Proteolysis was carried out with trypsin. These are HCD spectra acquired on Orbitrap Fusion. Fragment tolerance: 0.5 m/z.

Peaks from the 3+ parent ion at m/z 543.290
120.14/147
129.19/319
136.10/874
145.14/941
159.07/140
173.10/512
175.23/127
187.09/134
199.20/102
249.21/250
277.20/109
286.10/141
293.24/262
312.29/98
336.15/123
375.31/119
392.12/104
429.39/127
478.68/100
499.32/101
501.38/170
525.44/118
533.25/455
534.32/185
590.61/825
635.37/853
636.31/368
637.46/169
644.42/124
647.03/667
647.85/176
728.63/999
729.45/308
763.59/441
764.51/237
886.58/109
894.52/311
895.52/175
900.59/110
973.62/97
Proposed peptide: TAYLDGLMKPYLSR
Reliability: 0.99
Chemical formula: C74H118N18O21S | Matched intensity: 68% | Precursor neutral mass: 1626.848 Da
Explained peaks: y1 175.23 | y3 375.31 | y5 635.37 | y6 763.59 | y7 894.52 | y9++ 533.25 | y10++ 590.61 | y11++ 647.03 | y12++ 728.63 | b2 173.10 | b3 336.15 | a2 145.14 | imm. Y 136.10 | y5 iso1 636.31 | y6 iso1 764.51 | y7 iso1 895.52